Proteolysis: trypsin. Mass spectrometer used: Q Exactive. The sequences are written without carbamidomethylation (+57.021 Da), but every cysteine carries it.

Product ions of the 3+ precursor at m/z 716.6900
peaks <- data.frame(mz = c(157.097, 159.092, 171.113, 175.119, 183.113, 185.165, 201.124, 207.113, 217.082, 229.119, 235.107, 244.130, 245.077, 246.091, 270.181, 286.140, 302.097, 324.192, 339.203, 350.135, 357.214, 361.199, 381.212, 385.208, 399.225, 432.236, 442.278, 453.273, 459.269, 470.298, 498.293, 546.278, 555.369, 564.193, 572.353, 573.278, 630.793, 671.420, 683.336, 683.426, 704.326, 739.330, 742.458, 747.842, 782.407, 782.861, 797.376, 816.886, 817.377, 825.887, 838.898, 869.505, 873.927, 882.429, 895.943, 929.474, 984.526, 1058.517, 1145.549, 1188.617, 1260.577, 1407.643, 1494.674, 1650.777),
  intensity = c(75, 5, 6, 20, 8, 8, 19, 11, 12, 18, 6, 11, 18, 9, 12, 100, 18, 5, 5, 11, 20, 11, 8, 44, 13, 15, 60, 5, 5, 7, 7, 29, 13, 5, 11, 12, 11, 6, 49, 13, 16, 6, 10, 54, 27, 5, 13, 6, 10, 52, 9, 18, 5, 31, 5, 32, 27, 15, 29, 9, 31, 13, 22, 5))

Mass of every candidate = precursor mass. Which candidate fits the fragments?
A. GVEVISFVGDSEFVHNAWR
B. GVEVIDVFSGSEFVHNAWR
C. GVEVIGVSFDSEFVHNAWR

Option C, GVEVIGVSFDSEFVHNAWR. Per candidate, the matched b and y ions number 19 for A, 17 for B and 24 for C.

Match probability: 99%
Labelled peaks:
286.140 b3+
157.097 b2+
747.842 y12++
825.887 y14++
683.336 y5+
385.208 b4+
929.474 y7+
882.429 y15++
1260.577 y10+
1145.549 y9+
546.278 y4+
782.407 y6+
1494.674 y12+
357.214 a4+
175.119 y1+
201.124 internal VE-CO
229.119 internal VE
704.326 y11++
432.236 y3+
1058.517 y8+
1407.643 y11+
399.225 internal EVIG
797.376 y13++
217.082 internal SE
270.181 internal VIG
573.278 y9++
350.135 internal SFD
244.130 internal GVS
630.793 y10++
361.199 y2+
207.113 internal SF-CO
817.377 y14-NH3++
470.298 a5+
498.293 b5+
816.886 y14-H2O++
235.107 internal SF
171.113 internal IG
739.330 y12-NH3++
1650.777 y14+
159.092 W immonium